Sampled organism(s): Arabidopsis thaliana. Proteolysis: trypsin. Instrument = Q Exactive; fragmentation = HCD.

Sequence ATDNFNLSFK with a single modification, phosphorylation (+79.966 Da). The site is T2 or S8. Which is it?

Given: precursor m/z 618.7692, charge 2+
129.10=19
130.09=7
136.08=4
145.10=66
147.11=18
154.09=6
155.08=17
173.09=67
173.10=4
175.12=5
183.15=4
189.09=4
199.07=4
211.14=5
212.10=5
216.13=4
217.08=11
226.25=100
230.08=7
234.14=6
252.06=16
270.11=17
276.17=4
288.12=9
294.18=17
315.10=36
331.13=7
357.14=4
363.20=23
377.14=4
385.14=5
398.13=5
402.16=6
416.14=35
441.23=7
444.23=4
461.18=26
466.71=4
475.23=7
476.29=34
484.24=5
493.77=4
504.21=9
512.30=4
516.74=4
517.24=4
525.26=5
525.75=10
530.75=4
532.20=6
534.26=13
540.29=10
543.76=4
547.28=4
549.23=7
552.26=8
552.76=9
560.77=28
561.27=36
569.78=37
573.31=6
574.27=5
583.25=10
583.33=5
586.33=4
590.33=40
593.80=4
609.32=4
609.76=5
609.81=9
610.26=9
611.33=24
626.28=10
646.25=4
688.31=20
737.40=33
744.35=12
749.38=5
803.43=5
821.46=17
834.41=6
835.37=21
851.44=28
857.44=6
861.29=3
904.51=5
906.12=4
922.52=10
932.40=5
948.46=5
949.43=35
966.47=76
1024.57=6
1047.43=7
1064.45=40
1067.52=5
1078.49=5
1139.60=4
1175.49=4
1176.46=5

b2 at 173.09, y7 at 949.43 and y8 at 1064.45 can be explained by S8 but not by T2. It is on S8, making the peptide ATDNFNLS[Phospho]FK.

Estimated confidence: very strong, 99%
Fragment assignments:
- 129.10: y1-H2O
- 130.09: y1-NH3
- 145.10: a2
- 147.11: y1
- 155.08: b2-H2O
- 173.09: b2
- 189.09: TD-CO internal
- 199.07: TD-H2O internal
- 217.08: TD internal
- 230.08: DN internal
- 270.11: b3-H2O
- 276.17: y2-H2O
- 288.12: b3
- 294.18: y2
- 331.13: TDN internal
- 363.20: y3-H3PO4
- 377.14: DNF internal
- 385.14: b4-NH3
- 402.16: b4
- 461.18: y3
- 476.29: y4-H3PO4
- 532.20: b5-NH3
- 534.26: y9-H3PO4++
- 549.23: b5
- 569.78: prec-H3PO4++
- 574.27: y4
- 583.25: y9++
- 590.33: y5-H3PO4
- 610.26: prec-NH3++
- 646.25: b6-NH3
- 688.31: y5
- 737.40: y6-H3PO4
- 835.37: y6
- 851.44: y7-H3PO4
- 932.40: y7-NH3
- 949.43: y7
- 966.47: y8-H3PO4
- 1047.43: y8-NH3
- 1064.45: y8
- 1067.52: y9-H3PO4